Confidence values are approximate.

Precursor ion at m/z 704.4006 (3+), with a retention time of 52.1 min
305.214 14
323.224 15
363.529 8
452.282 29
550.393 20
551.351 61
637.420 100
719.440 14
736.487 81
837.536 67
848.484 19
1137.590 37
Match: [TMTpro]-FVPAEMGTHTVSVK[TMTpro] (confidence 99%)
Modified residues: a TMTpro tag on the N-terminus and a TMTpro tag on K14; Elemental formula: C83[13C]14H157N19[15N]4O26S; Calculated monoisotopic mass: 2110.1742 Da; Precursor error: +2.7 ppm; Cleavages seen: 9 of 13; Source protein: Filamin-A (FLNA, P21333); Measured neutral mass: 2110.180 Da
Peaks accounted for:
305.214 14 intact tag
323.224 15 unknown
363.529 8 unknown
452.282 29 b1
550.393 20 y2
551.351 61 b2
637.420 100 y3
719.440 14 b4
736.487 81 y4
837.536 67 y5
848.484 19 b5
1137.590 37 b8

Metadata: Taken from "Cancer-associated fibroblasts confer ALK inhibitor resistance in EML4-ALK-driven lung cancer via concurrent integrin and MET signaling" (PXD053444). The sample was obtained from Homo sapiens. Sample conditions: run type: fraction series; extract: whole proteome (no phospho-enrichment); tmt channels: vehicle (DMSO) or ALK inhibitor (AL1), monoculture or coculture with fibroblasts, 4 replicates each; fraction: 20. Enzymatic digestion was performed using trypsin. The mass spectrometer was Q Exactive.